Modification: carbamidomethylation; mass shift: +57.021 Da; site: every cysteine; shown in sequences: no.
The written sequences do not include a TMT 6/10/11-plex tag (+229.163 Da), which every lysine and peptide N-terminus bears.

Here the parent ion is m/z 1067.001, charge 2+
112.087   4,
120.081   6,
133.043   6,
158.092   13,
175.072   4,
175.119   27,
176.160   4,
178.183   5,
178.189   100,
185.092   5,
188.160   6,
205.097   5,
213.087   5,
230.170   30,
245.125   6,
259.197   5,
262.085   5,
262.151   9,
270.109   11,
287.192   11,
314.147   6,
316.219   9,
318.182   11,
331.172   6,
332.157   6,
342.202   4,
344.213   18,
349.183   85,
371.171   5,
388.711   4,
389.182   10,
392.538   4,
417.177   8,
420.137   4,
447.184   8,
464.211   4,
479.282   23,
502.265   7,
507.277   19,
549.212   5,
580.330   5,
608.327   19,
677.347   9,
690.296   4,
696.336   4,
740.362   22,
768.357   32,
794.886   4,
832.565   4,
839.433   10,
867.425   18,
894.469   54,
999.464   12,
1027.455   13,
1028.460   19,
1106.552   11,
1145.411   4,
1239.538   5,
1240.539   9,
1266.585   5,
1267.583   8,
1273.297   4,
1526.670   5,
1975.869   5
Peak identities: [(175.119, "y1 +R"), (262.151, "y2 +S"), (349.183, "y3 +S"), (464.211, "y4 +D"), (894.469, "y8"), (1106.552, "y10 +PD"), (1266.585, "y11 +C"), (287.192, "b1 +G"), (344.213, "b2 +G"), (507.277, "b3 +Y"), (608.327, "b4 +T"), (768.357, "b5 +C"), (867.425, "b6 +V"), (1027.455, "b7 +C"), (1239.538, "b9 +PD"), (158.092, "y1-NH3"), (245.125, "y2-NH3"), (331.172, "y3-H2O"), (332.157, "y3-NH3"), (447.184, "y4-NH3"), (259.197, "a1"), (316.219, "a2"), (479.282, "a3"), (580.330, "a4"), (740.362, "a5"), (839.433, "a6"), (999.464, "a7"), (175.072, "int. SS"), (185.092, "int. PD-CO"), (205.097, "int. GF"), (213.087, "int. PD"), (262.085, "int. TC"), (270.109, "int. PDG"), (318.182, "int. GFL"), (342.202, "int. LLD"), (417.177, "int. PDGF"), (420.137, "int. CVC"), (112.087, "immonium R-NH3"), (120.081, "immonium F"), (133.043, "immonium C(cam)"), (230.170, "cleaved tag")]
ID: GGYTCVCPDGFLLDSSR [very high, 99%]
PTMs: only the fixed ones
Matched intensity: 71%
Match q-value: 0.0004
Precursor neutral mass: 2131.987 Da
Residues whose order the peaks leave open: P8-D9, G10-L13

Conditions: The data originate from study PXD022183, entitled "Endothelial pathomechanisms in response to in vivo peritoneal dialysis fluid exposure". Source organism: Homo sapiens. The peptides result from digestion with trypsin. Setup: Q Exactive, HCD.